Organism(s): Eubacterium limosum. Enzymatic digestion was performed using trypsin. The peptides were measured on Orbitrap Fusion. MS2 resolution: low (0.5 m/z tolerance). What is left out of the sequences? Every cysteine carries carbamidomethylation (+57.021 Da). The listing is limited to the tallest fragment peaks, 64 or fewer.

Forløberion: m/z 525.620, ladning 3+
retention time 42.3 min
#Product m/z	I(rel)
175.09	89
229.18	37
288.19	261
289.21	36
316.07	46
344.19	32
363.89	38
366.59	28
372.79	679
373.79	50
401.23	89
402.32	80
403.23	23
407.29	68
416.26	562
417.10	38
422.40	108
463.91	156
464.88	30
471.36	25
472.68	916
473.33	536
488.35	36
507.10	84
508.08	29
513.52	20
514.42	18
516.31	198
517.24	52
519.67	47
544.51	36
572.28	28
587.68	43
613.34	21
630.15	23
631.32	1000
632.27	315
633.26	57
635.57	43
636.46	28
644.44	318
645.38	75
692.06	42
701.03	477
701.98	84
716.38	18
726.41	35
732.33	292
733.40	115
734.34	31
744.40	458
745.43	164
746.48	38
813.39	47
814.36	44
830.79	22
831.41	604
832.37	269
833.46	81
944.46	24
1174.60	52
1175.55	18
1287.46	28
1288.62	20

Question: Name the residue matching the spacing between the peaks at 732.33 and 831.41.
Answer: The two peaks differ by 99.08; this matches valine (V), residue mass 99.07.

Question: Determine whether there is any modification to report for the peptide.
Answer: No.

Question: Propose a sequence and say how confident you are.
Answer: QFIVDEVLDDLIR, probability 99%

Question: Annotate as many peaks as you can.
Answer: 175.09 y1+ | 288.19 y2+ | 366.59 b6++ | 372.79 y6++ | 401.23 y3+ | 407.29 b7-H2O++ | 416.26 b7++ | 422.40 y7++ | 463.91 b8-H2O++ | 472.68 b8++ | 488.35 b4+ | 516.31 y4+ | 517.24 y4+ isotope | 544.51 y9++ | 587.68 b10++ | 613.34 y5-H2O+ | 631.32 y5+ | 632.27 y5+ isotope | 644.44 b11++ | 701.03 b12++ | 726.41 y6-H2O+ | 732.33 b6+ | 733.40 b6+ isotope | 744.40 y6+ | 745.43 y6+ isotope | 813.39 b7-H2O+ | 831.41 b7+ | 832.37 b7+ isotope | 944.46 b8+ | 1174.60 b10+ | 1175.55 b10+ isotope

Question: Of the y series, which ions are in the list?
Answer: y1, y2, y3, y4, y5, y6, y7 and y9.

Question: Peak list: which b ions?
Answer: b4, b6, b7, b8, b10, b11 and b12.